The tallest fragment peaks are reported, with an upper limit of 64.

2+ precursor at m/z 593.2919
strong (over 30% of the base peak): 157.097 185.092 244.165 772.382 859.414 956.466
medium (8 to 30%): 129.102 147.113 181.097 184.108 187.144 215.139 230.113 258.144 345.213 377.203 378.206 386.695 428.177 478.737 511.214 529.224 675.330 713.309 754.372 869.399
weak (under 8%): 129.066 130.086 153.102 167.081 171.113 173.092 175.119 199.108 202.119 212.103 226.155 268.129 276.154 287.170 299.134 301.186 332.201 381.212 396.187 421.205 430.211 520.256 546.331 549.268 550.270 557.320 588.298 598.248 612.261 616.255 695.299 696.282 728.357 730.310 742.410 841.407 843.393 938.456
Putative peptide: GATPSPSNETPK - firm, 99%
Elemental formula: C49H80N14O20 | Monoisotopic mass: 1184.5673 Da | Intensity explained: 76% | Organism: Homo sapiens
Annotation: 129.07 b2; 129.10 y1-H2O; 130.09 y1-NH3; 147.11 y1; 157.10 int PS-CO; 167.08 int PS-H2O; 171.11 int TP-CO; 173.09 int AT; 181.10 int TP-H2O; 185.09 int PS; 199.11 int TP; 202.12 a3; 212.10 b3-H2O; 226.16 y2-H2O; 230.11 b3; 244.17 y2; 299.13 int PSN; 345.21 y3; 386.70 y7++; 396.19 b5-H2O; 421.21 y8-H2O++; 428.18 int PSNE; 430.21 y8++; 478.74 y9++; 520.26 y10-H2O++; 529.22 int PSNET; 588.30 y5; 612.26 int PSPSNE; 675.33 y6; 695.30 b8-NH3; 754.37 y7-H2O; 772.38 y7; 841.41 y8-H2O; 859.41 y8; 938.46 y9-H2O; 956.47 y9

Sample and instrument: The sample was sourced from Homo sapiens. Conditions of this sample: clinical group: histologically normal; time: fetal; material: brain; extract: basic reversed-phase peptide fractionation; method: basic reversed-phase fractionation, LTQ Orbitrap Elite; fraction: 18. The method of fragmentation was HCD.